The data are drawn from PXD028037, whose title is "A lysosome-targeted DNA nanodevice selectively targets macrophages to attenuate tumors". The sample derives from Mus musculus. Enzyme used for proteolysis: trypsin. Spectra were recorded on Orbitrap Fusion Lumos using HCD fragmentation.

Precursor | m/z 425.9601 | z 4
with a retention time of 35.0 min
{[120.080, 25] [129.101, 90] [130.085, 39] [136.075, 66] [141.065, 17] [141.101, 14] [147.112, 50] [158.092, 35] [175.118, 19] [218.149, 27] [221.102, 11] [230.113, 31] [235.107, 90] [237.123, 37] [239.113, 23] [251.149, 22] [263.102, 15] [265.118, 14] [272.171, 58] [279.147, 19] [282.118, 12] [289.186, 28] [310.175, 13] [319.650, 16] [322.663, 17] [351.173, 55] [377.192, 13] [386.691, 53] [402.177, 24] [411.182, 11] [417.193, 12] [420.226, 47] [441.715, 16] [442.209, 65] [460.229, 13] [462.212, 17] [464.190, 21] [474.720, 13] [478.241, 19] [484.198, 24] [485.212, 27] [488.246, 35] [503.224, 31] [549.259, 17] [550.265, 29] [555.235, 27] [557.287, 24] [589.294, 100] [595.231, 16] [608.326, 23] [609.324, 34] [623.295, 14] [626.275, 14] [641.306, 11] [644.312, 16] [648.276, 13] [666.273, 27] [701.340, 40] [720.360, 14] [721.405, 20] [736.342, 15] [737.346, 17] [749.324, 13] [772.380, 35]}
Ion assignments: y1 +K 147.112, y2 +A 218.149, y3 +A 289.186, y4 +M 420.226, y5 +H 557.287, y5^2 279.147, y6 +S 644.312, y6^2 322.663, y7 +G 701.340, y7^2 351.173, y8 +A 772.380, y8^2 386.691, b12^2 641.306, y1-H2O 129.101, y1-NH3 130.085, y9-H2O^2 441.715, y9-NH3^2 442.209, a2 158.092, int. GSH 282.118, int. HTY 402.177, int. HMAA 411.182, int. HTYT 503.224, immonium Y 136.075
Best hit: NAIHTYTQAGSHMAAK, 99%
Modified residues: none
Calculated monoisotopic mass: 1699.8100 Da
Precursor mass error: +0.7 ppm
Matched intensity: 45%
Backbone bonds with an ion: 8 of 15
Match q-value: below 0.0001
From protein: Catalase (Cat, P24270)
Location: 507-522
Taxon: Mus musculus